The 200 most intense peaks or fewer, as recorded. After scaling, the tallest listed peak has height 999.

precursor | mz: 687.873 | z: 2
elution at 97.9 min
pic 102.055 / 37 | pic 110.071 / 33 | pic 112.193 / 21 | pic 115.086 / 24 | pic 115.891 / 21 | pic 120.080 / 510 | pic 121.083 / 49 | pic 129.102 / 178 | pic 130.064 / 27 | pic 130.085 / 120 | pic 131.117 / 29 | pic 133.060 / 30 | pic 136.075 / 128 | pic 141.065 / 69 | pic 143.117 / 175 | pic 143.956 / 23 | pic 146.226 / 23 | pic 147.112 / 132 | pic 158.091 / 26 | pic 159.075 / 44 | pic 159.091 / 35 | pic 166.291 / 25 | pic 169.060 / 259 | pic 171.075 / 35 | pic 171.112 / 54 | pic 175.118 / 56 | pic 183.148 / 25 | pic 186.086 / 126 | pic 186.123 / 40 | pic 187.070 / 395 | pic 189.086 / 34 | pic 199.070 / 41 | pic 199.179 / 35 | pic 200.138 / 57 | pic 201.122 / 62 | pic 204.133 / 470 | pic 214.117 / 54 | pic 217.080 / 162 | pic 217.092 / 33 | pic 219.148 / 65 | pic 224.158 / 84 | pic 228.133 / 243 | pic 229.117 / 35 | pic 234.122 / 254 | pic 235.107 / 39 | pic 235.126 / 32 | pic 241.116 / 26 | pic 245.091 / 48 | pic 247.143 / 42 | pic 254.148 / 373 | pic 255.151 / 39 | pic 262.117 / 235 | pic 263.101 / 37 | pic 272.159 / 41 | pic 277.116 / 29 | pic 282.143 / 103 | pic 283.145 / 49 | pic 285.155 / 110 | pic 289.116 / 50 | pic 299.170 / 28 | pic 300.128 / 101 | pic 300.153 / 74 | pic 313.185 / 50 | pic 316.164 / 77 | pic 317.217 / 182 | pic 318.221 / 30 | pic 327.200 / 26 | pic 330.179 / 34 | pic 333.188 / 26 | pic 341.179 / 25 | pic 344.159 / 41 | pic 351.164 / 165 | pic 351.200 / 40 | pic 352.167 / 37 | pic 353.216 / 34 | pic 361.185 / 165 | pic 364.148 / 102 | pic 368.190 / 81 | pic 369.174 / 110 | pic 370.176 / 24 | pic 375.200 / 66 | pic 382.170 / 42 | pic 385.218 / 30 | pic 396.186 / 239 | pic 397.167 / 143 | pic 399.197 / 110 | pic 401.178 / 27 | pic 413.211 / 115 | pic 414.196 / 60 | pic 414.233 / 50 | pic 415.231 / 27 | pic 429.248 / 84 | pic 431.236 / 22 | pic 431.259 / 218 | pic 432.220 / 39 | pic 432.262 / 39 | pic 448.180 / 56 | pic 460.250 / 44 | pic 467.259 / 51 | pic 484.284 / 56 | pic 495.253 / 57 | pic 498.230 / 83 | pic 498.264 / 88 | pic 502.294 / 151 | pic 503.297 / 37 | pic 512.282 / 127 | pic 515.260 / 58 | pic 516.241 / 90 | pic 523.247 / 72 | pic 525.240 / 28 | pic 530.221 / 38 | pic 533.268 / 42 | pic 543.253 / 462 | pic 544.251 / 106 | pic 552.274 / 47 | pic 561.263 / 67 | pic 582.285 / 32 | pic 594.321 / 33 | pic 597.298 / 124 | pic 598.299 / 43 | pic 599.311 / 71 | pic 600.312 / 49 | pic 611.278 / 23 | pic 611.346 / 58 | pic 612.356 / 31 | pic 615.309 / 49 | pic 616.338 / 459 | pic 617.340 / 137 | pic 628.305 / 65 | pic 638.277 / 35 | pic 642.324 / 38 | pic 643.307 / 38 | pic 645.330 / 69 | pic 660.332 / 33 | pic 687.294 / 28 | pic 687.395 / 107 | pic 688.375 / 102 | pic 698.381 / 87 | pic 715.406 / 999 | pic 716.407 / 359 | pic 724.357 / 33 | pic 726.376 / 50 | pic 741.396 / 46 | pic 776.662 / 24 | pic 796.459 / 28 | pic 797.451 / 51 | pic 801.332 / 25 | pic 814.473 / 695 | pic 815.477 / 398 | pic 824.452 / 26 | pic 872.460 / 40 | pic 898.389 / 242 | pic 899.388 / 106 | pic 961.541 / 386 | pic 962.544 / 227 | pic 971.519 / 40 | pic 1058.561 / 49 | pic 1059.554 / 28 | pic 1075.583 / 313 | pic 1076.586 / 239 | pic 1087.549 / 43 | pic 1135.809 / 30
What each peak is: y1 = 147.112, y2 = 204.133, y3 = 317.217, y4 = 431.259, y5 = 502.294, y6 = 616.338, y7 = 715.406, y8 = 814.473, y9 = 961.541, y10 = 1075.583, b2 = 187.070, b3 = 300.153, b4 = 414.196, b5 = 561.263, b6 = 660.332, y1-H2O = 129.102, y1-NH3 = 130.085, y2-H2O = 186.123, y4-NH3 = 414.233, y6-NH3 = 599.311, y7-NH3 = 698.381, y8-NH3 = 797.451, y10-NH3 = 1058.561, b2-H2O = 169.060, b3-H2O = 282.143, b4-H2O = 396.186, b4-NH3 = 397.167, b5-H2O = 543.253, b6-H2O = 642.324, b6-NH3 = 643.307, a1 = 102.055, a2 = 159.075, a3 = 272.159, a5 = 533.268, int GI-CO = 143.117, int NA-CO = 158.091, int GI = 171.112, int NA = 186.086, int IN-CO = 200.138, int VN = 214.117, int FV-CO = 219.148, int IN = 228.133, int NF-CO = 234.122, int FV = 247.143, int NF = 262.117, int GIN = 285.155, int ANI = 299.170, int NAN = 300.128, int VVN = 313.185, int NFV = 361.185, int INF = 375.200, int VNAN = 399.197, int NANI = 413.211, int GINF = 432.220, int NFVV = 460.250, immonium F = 120.080, immonium F isotope = 121.083, int NF-CO isotope = 235.126, y3 isotope = 318.221, y4 isotope = 432.262, y5 isotope = 503.297, b5-H2O isotope = 544.251, y6-NH3 isotope = 600.312, y6 isotope = 617.340, y7 isotope = 716.407, y8 isotope = 815.477, y9 isotope = 962.544, y10 isotope = 1076.586
Hits:
* EGINFVVNANIGK | 0.99
Theoretical neutral mass: 1373.7303 Da
Bond coverage: 11 of 12
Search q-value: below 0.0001
Precursor neutral mass: 1373.731 Da
Order not fixed by the main ion series: E1-G2

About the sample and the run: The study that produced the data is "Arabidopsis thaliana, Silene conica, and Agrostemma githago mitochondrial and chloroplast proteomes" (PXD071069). The study asks how loss of mitochondrial tRNA and ribosomal protein genes has reshaped the mitochondrial translation machinery, by comparing proteomes of purified mitochondria, purified chloroplasts and total leaf tissue across flowering plants with different mitochondrial gene content. Two biological replicates were taken per species and sample type. This subset holds the Arabidopsis thaliana purified chloroplast replicates. Sample details: organism: Arabidopsis thaliana; strain: Col-0; material: purified chloroplasts from rosette leaves; time: about 9 weeks after sowing; medium: potting mix, short day (10 h light); extract: PreOmics iST lysis, S-trap tryptic digest. Proteins were proteolysed with trypsin. Instrument = Q Exactive HF; fragmentation = HCD.